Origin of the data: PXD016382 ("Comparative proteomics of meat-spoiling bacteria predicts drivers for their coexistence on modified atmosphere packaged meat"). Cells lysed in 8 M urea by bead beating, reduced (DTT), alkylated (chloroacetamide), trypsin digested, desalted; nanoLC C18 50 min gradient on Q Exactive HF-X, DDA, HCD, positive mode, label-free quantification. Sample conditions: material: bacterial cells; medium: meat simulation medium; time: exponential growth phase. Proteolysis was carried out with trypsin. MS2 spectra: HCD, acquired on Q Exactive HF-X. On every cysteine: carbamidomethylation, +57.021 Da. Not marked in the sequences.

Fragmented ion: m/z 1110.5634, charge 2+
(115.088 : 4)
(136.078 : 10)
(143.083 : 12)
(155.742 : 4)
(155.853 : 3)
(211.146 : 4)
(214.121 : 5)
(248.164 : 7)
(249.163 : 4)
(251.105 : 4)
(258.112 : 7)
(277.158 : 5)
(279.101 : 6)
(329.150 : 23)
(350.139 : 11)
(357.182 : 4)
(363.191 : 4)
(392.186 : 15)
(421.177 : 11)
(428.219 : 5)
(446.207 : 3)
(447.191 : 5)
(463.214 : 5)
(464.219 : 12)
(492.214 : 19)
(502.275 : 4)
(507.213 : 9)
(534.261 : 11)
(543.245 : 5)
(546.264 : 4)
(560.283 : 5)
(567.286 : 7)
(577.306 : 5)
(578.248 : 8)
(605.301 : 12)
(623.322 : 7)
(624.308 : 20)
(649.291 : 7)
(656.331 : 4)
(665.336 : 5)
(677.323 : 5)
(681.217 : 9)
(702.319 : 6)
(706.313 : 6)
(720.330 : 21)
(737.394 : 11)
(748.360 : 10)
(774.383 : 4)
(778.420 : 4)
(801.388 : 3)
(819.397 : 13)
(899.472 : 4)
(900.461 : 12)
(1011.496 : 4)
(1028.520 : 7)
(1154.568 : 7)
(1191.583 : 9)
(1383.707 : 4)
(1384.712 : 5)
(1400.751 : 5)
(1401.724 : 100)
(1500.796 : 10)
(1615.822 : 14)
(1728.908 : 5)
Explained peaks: 248.164: y2, 363.191: y3, 567.286: y5, 624.308: y6, 737.394: y7, 900.461: y8, 1028.520: y9, 1191.583: y10, 1401.724: y12, 1500.796: y13, 1615.822: y14, 1728.908: y15, 143.083: b2, 214.121: b3, 329.150: b4, 492.214: b5, 605.301: b6, 720.330: b7, 819.397: b8, 1011.496: y9-NH3, 1383.707: y12-H2O, 702.319: b7-H2O, 801.388: b8-H2O, 115.088: a2, 464.219: a5, 577.306: a6, 211.146: internal PL, 249.163: internal YL-CO, 251.105: internal DY-CO, 258.112: internal AAD, 277.158: internal YL, 279.101: internal DY, 350.139: internal ADY, 392.186: internal DYL, 421.177: internal AADY, 502.275: internal PLYQ, 507.213: internal DYLD, 665.336: internal PLYQY, 778.420: internal PLYQYL, 136.078: immonium Y, 1384.712: y12-H2O+i
Best match: AAADYLDVPLYQYLGGFN(+0.98)TK
How sure: 0.98
Elemental formula: C104H150N22O32
Theoretical neutral mass: 2219.0787 Da
Mass error: +15.1 ppm
Bonds covered: 15 of 19
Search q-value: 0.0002
Measured neutral mass: 2219.112 Da
Order taken from the database: P9-L10, G16-F17, T19-K20